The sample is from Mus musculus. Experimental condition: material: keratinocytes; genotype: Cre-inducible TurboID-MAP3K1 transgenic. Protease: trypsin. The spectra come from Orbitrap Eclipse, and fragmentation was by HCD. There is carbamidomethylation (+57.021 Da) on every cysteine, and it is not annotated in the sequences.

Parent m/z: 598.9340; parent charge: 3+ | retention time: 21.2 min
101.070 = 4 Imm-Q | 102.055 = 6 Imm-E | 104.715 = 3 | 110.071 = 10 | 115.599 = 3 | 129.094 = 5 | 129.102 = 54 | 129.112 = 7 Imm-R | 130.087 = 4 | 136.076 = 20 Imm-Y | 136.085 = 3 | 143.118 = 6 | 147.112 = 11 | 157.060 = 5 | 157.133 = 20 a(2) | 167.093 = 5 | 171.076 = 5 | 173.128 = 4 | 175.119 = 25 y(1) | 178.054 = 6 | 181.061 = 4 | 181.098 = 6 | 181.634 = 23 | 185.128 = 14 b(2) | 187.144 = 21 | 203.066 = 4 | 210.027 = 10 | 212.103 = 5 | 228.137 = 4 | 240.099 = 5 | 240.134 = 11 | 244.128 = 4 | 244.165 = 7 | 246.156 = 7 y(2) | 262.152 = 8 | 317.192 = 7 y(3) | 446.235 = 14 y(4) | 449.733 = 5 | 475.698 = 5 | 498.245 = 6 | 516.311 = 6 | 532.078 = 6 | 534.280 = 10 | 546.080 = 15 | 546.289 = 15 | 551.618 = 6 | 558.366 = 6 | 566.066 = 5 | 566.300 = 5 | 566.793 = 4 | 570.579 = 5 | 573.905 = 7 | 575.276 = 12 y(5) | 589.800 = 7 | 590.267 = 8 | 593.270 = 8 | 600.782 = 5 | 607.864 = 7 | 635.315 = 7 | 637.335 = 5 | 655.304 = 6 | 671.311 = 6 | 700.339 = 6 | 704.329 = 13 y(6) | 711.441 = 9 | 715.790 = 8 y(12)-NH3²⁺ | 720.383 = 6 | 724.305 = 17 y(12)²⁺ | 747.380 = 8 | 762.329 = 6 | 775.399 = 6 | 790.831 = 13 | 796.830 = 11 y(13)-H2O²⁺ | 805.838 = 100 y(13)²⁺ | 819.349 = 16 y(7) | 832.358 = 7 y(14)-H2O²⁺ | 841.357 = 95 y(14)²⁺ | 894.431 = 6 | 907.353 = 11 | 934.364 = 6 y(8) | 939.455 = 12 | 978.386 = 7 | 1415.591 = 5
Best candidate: IAYQRNDDDEEEAAR
Confidence in the match: secure, 99%
Also possible: none in contention
Calculated mass: 1793.7816 Da
Error: -0.8 ppm
Bonds covered: 11 of 14
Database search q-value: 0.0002
Taxon: Mus musculus
Residues whose order the peaks leave open: Q4-D7